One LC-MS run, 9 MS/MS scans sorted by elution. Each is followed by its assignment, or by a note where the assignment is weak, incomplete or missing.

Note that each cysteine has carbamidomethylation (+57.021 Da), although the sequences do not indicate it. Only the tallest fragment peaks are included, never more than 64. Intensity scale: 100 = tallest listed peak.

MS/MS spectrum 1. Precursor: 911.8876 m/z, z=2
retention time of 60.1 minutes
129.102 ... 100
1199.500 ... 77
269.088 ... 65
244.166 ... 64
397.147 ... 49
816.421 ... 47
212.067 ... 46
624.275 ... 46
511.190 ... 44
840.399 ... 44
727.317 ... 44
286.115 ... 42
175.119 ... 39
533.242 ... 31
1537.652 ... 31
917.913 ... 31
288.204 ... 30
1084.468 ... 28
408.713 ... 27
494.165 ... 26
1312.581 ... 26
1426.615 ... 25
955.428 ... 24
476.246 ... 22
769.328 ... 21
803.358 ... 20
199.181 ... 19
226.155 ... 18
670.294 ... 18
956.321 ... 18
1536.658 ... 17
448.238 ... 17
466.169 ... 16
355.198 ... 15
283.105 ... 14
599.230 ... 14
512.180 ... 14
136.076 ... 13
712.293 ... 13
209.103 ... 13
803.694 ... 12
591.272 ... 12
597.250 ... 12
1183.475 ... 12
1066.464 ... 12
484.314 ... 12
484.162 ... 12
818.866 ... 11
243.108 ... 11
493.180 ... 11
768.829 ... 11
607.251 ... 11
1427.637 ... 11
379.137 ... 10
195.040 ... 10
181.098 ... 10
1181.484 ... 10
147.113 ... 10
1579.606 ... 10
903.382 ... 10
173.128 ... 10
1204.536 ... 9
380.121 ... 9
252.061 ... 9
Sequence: N[Ammonia-loss]NGQNLDEDLGHCEPK [35%]; else NN[Ammonia-loss]GQNLDEDLGHCEPK [35%]; else another sequence or form [30%]
What each peak is, taking the likeliest candidate: 129.10: y1-H2O, 147.11: y1, 195.04: b2-NH3, 212.07: b2, 226.16: y2-H2O, 243.11: internal-QN, 244.17: y2, 252.06: b3-NH3, 269.09: b3, 355.20: y3-H2O, 379.14: b4-H2O, 380.12: b4-NH3, 397.15: b4, 484.16: internal-GHCE, 493.18: b5-H2O, 494.17: b5-NH3, 511.19: b5, 533.24: y4, 607.25: b6-NH3, 624.28: b6, 670.29: y5, 727.32: y6, 769.33: y13-NH3^2, 840.40: y7, 903.38: p-NH3^2, 955.43: y8, 1066.46: y9-H2O, 1084.47: y9, 1181.48: y10-H2O, 1199.50: y10, 1312.58: y11, 1426.62: y12, 1536.66: y13-H2O, 1537.65: y13-NH3, 1579.61: b14

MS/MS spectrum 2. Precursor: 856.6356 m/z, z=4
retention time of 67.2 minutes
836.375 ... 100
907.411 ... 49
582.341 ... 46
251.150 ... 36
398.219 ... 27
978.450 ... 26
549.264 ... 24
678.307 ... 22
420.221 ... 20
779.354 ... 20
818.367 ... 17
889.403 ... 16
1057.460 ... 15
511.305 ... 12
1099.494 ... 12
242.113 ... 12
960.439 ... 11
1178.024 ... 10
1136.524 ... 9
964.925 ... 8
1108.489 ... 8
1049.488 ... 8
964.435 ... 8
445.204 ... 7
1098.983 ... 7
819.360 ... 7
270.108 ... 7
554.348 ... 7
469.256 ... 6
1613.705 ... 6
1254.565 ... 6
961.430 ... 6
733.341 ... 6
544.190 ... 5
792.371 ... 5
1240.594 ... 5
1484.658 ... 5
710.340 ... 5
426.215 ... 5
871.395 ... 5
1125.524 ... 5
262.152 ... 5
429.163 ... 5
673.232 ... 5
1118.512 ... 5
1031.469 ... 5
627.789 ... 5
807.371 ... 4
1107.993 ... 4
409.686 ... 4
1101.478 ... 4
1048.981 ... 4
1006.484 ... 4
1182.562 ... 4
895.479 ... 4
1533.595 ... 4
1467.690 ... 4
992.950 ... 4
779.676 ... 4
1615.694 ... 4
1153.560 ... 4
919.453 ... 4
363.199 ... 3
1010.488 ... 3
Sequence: LHFLAPSEDDETEEKGEGETASAAAGTEEGTSR at M+2 [99%]
Modified residues: none
Chemical formula: C140H217N39O61
Intensity explained: 87%
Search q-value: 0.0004
Protein: Prolyl 3-hydroxylase OGFOD1 (Ogfod1, Q3U0K8)
Location: 365-397
Protein's organism: Mus musculus
What each peak is: 251.15: b2, 262.15: y2, 363.20: y3, 398.22: b3, 409.69: y8-H2O^2, 420.22: y4, 429.16: internal-PSED, 445.20: y9-H2O^2, 469.26: internal-HFLA, 511.31: b4, 544.19: internal-PSEDD, 549.26: y5, 554.35: a5, 582.34: b5, 627.79: b11^2, 673.23: internal-PSEDDE, 678.31: y6, 779.35: y7, 818.37: y8-H2O, 819.36: y8-NH3, 836.38: y8, 871.40: b15^2, 889.40: y9-H2O, 895.48: b8, 907.41: y9, 960.44: y10-H2O, 961.43: y10-NH3, 964.44: b17^2, 978.45: y10, 992.95: b18^2, 1010.49: b9, 1031.47: y11-H2O, 1049.49: y11, 1057.46: b19^2, 1098.98: b20-H2O^2, 1099.49: b20-H2O^2 M+1, 1107.99: b20^2, 1108.49: b20^2 M+1, 1118.51: y12-H2O, 1125.52: b10, 1136.52: y12, 1178.02: b22-H2O^2, 1254.57: b11, 1484.66: b13, 1613.71: b14, 1615.69: b32-NH3^2

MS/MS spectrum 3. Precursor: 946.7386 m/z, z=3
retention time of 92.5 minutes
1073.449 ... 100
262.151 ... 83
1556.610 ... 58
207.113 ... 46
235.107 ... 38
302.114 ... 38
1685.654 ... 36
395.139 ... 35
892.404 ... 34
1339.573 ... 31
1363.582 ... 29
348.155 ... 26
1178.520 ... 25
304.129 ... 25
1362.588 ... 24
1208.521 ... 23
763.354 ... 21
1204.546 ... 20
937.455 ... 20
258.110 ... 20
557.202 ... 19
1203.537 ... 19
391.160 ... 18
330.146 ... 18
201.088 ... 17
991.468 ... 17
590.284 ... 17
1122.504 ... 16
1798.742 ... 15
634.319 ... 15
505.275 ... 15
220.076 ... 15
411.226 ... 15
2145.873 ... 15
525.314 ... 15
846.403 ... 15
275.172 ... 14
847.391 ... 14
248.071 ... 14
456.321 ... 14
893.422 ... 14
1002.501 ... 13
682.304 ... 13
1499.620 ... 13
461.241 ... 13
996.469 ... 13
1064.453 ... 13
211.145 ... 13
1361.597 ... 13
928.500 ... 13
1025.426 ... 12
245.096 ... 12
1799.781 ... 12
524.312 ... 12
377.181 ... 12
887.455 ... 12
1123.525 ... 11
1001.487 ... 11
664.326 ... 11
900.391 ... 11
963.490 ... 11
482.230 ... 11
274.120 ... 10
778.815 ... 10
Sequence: YACSPLPSYLEGCGCMVEEEKDSR at M+1 [99%]
Modified residues: only the fixed ones
Chemical formula: C117H181N31O43S4
Intensity explained: 57%
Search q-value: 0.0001
Protein: Nuclear pore complex protein Nup98-Nup96 (Nup98, Q6PFD9)
Location: 1461-1484
Protein's organism: Mus musculus
What each peak is: 207.11: a2, 211.15: internal-PL, 220.08: internal-CS-CO, 235.11: b2, 248.07: internal-CS, 262.15: y2, 330.15: internal-PSY-H2O, 348.16: internal-PSY, 377.18: y3, 395.14: b3, 461.24: internal-LPSY, 505.28: y4, 590.28: internal-PSYLE, 634.32: y5, 763.35: y6, 778.82: y13^2, 892.40: y7, 991.47: y8, 1064.45: y18-H2O^2, 1073.45: y18^2, 1122.50: y9, 1178.52: y20^2, 1339.57: y11, 1499.62: y12, 1556.61: y13, 1685.65: y14, 1798.74: y15, 2145.87: y18

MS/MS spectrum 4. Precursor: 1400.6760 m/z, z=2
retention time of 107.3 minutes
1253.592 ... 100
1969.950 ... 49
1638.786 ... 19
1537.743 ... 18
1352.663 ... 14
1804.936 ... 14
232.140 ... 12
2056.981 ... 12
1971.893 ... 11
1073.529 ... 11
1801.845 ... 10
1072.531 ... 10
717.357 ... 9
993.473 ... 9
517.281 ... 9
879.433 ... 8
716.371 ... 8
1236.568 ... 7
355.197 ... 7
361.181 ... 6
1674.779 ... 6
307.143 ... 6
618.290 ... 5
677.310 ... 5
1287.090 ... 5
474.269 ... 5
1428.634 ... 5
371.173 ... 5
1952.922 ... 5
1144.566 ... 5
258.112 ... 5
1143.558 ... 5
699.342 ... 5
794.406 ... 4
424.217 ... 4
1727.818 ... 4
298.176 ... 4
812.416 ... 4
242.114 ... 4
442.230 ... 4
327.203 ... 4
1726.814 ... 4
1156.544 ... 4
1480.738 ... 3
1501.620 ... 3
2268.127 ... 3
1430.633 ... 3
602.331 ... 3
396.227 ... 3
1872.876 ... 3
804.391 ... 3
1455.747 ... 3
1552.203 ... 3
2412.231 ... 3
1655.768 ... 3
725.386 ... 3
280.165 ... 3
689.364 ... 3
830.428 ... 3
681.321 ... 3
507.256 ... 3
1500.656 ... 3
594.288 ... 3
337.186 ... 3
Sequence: TSSISGPLSPAYTGQVPYNYNQLEGR at M+1 [90%]
Modified residues: none
Chemical formula: C123H187N33O42
Intensity explained: 68%
What each peak is: 232.14: y2, 242.11: internal-SGP, 258.11: b3-H2O, 280.17: internal-PLS-H2O, 298.18: internal-PLS, 355.20: internal-ISGP, 361.18: y3, 474.27: y4, 602.33: y5, 618.29: internal-PAYTGQ, 699.34: y6-NH3, 716.37: y6, 725.39: b8-H2O, 812.42: b9-H2O, 830.43: b9, 879.43: y7, 993.47: y8, 1143.56: b12-H2O, 1144.57: b12-H2O M+1, 1156.54: y9, 1236.57: y10-NH3, 1253.59: y10, 1352.66: y11, 1480.74: y12, 1537.74: y13, 1638.79: y14, 1801.85: y15, 1872.88: y16, 1952.92: y17-NH3, 1969.95: y17, 2056.98: y18

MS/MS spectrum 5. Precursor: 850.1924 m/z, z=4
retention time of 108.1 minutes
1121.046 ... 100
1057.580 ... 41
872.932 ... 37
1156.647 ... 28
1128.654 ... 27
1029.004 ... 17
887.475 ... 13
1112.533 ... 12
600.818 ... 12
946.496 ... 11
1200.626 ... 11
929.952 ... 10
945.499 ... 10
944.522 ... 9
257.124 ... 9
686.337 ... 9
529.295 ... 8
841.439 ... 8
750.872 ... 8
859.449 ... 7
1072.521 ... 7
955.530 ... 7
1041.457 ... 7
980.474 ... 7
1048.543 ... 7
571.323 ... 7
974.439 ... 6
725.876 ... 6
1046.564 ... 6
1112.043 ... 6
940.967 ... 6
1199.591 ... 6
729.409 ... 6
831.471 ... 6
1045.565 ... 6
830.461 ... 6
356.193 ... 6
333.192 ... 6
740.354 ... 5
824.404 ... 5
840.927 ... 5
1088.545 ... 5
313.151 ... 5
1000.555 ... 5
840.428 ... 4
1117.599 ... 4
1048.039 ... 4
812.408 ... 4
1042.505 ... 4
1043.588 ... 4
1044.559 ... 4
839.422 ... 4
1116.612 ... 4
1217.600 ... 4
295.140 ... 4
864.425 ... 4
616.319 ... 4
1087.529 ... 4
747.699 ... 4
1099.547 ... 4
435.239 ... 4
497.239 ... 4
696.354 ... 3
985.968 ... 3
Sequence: TRNPFLTGLGVPSPTNPFGAGDQGRPTLNQMR at M+1 [99%]
Modified residues: none
Chemical formula: C147H234N46O45S
Intensity explained: 68%
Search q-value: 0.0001
Protein: Epsin-3 (Epn3, Q91W69)
Location: 521-552
Protein's organism: Mus musculus
What each peak is: 295.14: internal-PTN-H2O, 313.15: internal-PTN, 356.19: internal-LNQ, 435.24: b8-H2O^2, 497.24: internal-PSPTN, 529.30: b10^2, 600.82: y10^2, 616.32: b5, 686.34: y19^3, 729.41: b6, 747.70: y21^3, 750.87: y14^2, 824.40: y15^2, 841.44: y7-H2O, 859.45: y7, 864.43: y16-NH3^2, 872.93: y16^2, 887.48: b8, 929.95: y17^2, 980.47: y18^2, 1000.56: b9, 1029.00: y19^2, 1057.58: b10, 1072.52: y20^2, 1112.04: y21-H2O^2, 1112.53: y21-NH3^2, 1121.05: y21^2, 1128.65: a11, 1156.65: b11, 1200.63: y10

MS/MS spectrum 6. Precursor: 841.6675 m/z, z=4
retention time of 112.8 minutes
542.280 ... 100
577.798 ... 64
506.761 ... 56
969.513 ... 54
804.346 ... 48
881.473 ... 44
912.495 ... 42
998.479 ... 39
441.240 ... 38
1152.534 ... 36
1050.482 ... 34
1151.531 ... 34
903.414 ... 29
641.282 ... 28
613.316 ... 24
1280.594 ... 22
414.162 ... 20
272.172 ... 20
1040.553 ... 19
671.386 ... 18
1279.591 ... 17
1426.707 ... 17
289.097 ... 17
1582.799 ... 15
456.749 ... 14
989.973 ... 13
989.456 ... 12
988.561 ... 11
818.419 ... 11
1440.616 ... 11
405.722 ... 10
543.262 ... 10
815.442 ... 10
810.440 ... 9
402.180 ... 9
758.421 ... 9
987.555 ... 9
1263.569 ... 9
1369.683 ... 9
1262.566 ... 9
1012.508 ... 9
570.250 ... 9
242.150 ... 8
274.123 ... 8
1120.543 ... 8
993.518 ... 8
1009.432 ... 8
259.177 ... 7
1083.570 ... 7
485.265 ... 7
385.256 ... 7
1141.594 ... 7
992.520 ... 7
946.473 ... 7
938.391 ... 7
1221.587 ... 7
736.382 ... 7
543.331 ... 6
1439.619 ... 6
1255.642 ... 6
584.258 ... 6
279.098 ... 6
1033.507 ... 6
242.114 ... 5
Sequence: [Formyl]-AASKPIEAAM[Oxidation]AAAAAPGSGNGVGGGGGTAGPGSGAGTLPR [30%]; else another sequence or form [70%]
What each peak is: 242.11: internal-PGS, 272.17: y2, 385.26: y3, 456.75: y10^2, 485.27: y11^2, 543.33: y5, 671.39: y7, 758.42: y8, 815.44: y9, 912.50: y10, 969.51: y11, 1033.51: y26^2, 1040.55: y12, 1141.59: y13, 1255.64: y15, 1369.68: b15, 1426.71: y18, 1582.80: y20

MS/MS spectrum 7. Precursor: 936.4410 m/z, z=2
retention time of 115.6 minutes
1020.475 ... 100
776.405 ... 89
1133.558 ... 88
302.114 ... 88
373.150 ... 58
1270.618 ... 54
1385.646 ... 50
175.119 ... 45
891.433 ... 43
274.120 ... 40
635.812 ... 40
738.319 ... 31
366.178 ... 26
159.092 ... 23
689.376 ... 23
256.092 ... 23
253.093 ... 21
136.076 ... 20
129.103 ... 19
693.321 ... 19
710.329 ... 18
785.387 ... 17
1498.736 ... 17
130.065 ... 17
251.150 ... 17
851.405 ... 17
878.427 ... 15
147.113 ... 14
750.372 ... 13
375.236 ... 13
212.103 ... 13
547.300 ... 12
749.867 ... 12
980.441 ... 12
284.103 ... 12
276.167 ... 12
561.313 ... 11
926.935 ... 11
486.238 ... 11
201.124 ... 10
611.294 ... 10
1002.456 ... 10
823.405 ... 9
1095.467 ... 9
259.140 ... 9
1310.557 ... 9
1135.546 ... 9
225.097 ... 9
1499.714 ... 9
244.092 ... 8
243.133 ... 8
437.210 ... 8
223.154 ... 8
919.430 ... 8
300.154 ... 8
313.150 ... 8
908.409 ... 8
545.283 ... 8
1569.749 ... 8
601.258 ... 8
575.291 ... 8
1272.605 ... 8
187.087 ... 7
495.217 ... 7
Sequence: DWALDHLEDSGAWVTR at M+1 [99%]
Modified residues: none
Chemical formula: C83H119N23O27
Intensity explained: 84%
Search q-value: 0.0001
Protein: Actin-related protein 5 (Actr5, Q80US4)
Location: 540-555
Protein's organism: Mus musculus
What each peak is: 159.09: imm W, 175.12: y1, 201.12: internal-VT, 223.15: internal-HL-CO, 225.10: internal-DH-CO, 243.13: internal-LE, 251.15: internal-HL, 253.09: internal-DH, 259.14: y2-NH3, 274.12: a2, 276.17: y2, 284.10: b2-H2O, 300.15: internal-ALD, 302.11: b2, 366.18: internal-LDH, 373.15: b3, 375.24: y3, 437.21: y8-H2O^2, 486.24: b4, 495.22: internal-DHLE, 561.31: y4, 601.26: b5, 635.81: y11^2, 689.38: y6, 693.32: y12^2, 710.33: a6, 738.32: b6, 749.87: y13^2, 750.37: y13^2 M+1, 776.41: y7, 785.39: y14^2, 823.41: a7, 851.41: b7, 878.43: y15^2, 891.43: y8, 926.94: p-H2O^2, 980.44: b8, 1002.46: y9-H2O, 1020.48: y9, 1095.47: b9, 1133.56: y10, 1270.62: y11, 1310.56: b12, 1385.65: y12, 1498.74: y13

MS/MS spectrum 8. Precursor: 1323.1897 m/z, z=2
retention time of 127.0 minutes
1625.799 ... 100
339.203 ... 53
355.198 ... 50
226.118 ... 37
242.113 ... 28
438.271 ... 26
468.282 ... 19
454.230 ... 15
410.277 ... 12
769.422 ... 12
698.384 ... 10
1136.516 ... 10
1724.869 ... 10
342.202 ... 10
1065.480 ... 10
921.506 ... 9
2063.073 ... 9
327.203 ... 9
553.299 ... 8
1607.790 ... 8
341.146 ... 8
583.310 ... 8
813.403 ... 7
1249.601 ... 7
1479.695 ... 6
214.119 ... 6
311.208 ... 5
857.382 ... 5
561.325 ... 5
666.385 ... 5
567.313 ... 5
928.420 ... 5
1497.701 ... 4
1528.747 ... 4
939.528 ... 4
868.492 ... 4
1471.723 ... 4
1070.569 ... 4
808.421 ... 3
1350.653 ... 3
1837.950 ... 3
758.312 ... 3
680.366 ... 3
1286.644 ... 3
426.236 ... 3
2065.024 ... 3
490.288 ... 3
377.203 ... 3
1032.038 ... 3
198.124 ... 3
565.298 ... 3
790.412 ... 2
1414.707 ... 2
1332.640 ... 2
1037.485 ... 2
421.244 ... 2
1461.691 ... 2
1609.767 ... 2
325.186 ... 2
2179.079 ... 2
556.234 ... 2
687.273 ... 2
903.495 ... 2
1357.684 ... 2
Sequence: [Formyl]-NVLLDPQLVPGGGASEMAVAHALTEK [90%]
Modified residues: formylation on the N-terminus
Chemical formula: C115H189N31O38S
Intensity explained: 82%
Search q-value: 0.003
Protein: T-complex protein 1 subunit gamma (Cct3, P80318)
Location: 400-425
Protein's organism: Mus musculus
What each peak is: 198.12: internal-PQ-CO, 214.12: a2, 226.12: internal-PQ, 242.11: b2, 327.20: a3, 339.20: internal-PQL, 341.15: internal-DPQ, 342.20: internal-LLD, 355.20: b3, 377.20: y3, 438.27: internal-PQLV, 454.23: internal-LDPQ, 468.28: b4, 490.29: y4, 561.33: y5, 565.30: b5-H2O, 583.31: b5, 680.37: b6, 698.38: y6, 769.42: y7, 790.41: b7-H2O, 808.42: b7, 813.40: y17^2, 868.49: y8, 903.50: b8-H2O, 921.51: b8, 939.53: y9, 1032.04: y21^2, 1070.57: y10, 1286.64: y12, 1357.68: y13, 1414.71: y14, 1471.72: y15, 1528.75: y16, 1607.79: y17-H2O, 1625.80: y17, 1724.87: y18, 1837.95: y19, 2063.07: y21

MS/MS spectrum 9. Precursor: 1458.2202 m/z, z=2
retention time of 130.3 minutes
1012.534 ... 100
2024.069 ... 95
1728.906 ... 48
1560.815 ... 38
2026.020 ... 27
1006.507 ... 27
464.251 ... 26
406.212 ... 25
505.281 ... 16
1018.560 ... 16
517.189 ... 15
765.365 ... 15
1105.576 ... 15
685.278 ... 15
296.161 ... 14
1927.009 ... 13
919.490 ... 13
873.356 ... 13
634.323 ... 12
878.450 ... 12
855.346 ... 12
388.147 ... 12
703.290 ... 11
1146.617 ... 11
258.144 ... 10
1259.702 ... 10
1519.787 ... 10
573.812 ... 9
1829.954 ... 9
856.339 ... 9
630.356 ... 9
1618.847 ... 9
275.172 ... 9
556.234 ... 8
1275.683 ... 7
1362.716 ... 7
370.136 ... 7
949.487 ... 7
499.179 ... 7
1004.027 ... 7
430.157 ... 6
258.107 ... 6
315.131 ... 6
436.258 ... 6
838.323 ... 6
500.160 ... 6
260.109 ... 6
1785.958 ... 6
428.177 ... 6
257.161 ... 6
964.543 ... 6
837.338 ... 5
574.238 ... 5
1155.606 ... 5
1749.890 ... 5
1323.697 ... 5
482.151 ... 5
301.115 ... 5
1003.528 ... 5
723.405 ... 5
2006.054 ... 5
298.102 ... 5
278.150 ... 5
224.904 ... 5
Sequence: SVSDGQESTPPTPAPTSGIVGALMEVMQK at M+1 [99%]
Modified residues: none
Chemical formula: C123H204N32O45S2
Intensity explained: 73%
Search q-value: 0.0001
Protein: Actin nucleation-promoting factor WASL (Wasl, Q91YD9)
Location: 445-473
Protein's organism: Mus musculus
What each peak is: 257.16: y2-H2O, 258.11: internal-QE, 258.14: y2-NH3, 260.11: internal-MQ, 275.17: y2, 278.15: internal-TPP-H2O, 296.16: internal-TPP, 301.12: internal-DGQ, 315.13: internal-GQE, 388.15: internal-SDGQ, 406.21: y3, 428.18: b5-H2O, 430.16: internal-DGQE, 464.25: internal-PPTPA, 505.28: y4, 556.23: b6-H2O, 634.32: y5, 685.28: b7-H2O, 703.29: b7, 765.37: y6, 873.36: b9-H2O, 878.45: y7, 949.49: y8, 1003.53: y20-H2O^2, 1004.03: y20-NH3^2, 1006.51: y9, 1012.53: y20^2, 1105.58: y10, 1275.68: y12, 1362.72: y13, 1560.82: y15, 1728.91: y17, 1829.95: y18, 1927.01: y19, 2006.05: y20-H2O, 2024.07: y20

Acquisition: Taxonomy: Mus musculus. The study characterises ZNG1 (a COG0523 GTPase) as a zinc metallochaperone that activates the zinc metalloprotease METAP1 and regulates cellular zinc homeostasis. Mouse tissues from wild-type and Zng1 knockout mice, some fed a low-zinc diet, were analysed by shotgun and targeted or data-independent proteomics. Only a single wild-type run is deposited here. Conditions of this sample: genotype: wild type. Protease: trypsin. These are HCD spectra.